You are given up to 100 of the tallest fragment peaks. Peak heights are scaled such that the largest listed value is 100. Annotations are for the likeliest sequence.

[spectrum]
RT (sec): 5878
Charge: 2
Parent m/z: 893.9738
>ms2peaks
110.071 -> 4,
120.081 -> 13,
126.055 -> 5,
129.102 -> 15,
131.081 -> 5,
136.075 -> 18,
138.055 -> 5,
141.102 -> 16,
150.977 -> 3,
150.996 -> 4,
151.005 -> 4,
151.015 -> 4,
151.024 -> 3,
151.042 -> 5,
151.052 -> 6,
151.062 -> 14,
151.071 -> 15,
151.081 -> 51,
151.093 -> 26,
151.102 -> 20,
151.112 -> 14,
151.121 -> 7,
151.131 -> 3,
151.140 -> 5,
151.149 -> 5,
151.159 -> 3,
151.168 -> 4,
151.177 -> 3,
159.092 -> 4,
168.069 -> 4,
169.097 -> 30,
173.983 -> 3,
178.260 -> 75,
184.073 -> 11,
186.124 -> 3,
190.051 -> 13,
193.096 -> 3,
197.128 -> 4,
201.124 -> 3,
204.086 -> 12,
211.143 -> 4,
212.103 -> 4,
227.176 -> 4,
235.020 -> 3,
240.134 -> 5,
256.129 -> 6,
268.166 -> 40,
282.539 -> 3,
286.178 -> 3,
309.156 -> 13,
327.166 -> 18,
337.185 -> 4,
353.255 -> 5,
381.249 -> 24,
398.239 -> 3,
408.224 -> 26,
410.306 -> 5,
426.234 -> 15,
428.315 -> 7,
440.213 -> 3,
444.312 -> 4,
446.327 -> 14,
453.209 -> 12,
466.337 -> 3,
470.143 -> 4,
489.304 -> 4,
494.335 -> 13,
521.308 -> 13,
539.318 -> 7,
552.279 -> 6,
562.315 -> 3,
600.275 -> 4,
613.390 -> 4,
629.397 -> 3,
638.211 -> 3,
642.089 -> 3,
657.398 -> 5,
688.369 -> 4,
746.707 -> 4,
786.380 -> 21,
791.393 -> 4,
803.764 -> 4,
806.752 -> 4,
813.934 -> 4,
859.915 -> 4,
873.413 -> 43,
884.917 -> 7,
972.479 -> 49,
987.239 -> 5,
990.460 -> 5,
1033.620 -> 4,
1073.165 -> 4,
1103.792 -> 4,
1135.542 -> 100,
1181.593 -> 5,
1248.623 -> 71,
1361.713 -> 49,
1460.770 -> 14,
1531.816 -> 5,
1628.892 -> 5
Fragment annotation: 120.081 = F immonium | 131.081 = a2 | 136.075 = Y immonium | 141.102 = internal AP-28 | 169.097 = internal AP | 227.176 = internal LL | 240.134 = internal APA | 256.129 = b3 | 268.166 = internal PAV | 309.156 = b4-18 | 327.166 = b4 | 381.249 = internal PAVL | 398.239 = a5 | 408.224 = b5-18 | 426.234 = b5 | 453.209 = y3 | 489.304 = internal VLLY | 494.335 = internal PAVLL | 521.308 = b6-18 | 539.318 = b6 | 552.279 = y4 | 657.398 = internal PAVLLY | 786.380 = y6 | 873.413 = y7 | 972.479 = y8 | 1135.542 = y9 | 1248.623 = y10 | 1361.713 = y11 | 1460.770 = y12 | 1531.816 = y13
ID: SAPAVLLYVSSFVRDY (0.99)
Modified residues: none; Share of listed intensity explained: 56%; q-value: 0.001; Protein: Contactin-associated protein 1 (CNTNAP1, P78357); Stretches of unproven order: S1-P3, S11-F12, R14-Y16

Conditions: Derived from Homo sapiens. Sample details: material: brain tumor tissue; clinical group: medulloblastoma; extract: HLA class II immunoprecipitation (Tü39 and L243). No protease step here; the peptides were measured undigested. These are HCD spectra acquired on Orbitrap Fusion Lumos.